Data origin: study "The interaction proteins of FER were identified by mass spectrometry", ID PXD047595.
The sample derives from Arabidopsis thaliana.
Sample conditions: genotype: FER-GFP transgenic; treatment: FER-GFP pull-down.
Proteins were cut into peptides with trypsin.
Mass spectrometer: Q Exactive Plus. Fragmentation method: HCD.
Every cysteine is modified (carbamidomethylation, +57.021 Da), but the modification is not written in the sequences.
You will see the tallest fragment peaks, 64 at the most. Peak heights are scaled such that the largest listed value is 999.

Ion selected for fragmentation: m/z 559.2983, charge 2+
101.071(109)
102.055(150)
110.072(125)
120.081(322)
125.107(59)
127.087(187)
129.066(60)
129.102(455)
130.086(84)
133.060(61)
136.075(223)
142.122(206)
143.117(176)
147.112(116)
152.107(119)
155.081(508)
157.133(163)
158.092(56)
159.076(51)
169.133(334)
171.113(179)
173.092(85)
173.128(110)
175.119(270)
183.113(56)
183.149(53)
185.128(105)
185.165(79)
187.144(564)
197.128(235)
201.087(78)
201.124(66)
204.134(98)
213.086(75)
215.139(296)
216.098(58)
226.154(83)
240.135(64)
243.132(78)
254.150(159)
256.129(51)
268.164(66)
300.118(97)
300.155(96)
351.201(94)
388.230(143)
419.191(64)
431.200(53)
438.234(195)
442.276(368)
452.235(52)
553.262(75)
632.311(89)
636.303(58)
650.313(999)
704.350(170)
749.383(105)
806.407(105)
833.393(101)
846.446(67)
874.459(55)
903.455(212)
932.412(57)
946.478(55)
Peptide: LTGPVPDSFGK (prob. 99%)
Mods: none
Chemical formula: C51H80N12O16
Precursor mass error: +0.5 ppm
Matched intensity: 43%
Precursor neutral mass: 1116.582 Da
Order taken from the database: L1-T2, G3-P4
Assignments: 147.112 (y1); 204.134 (y2); 351.201 (y3); 438.234 (y4); 553.262 (y5); 650.313 (y6); 749.383 (y7); 903.455 (y9); 452.235 (y9^2); 215.139 (b2); 129.102 (y1-H2O); 130.086 (y1-NH3); 197.128 (b2-H2O); 254.150 (b3-H2O); 187.144 (a2); 256.129 (int TGP); 300.118 (int PDS); 120.081 (F immonium)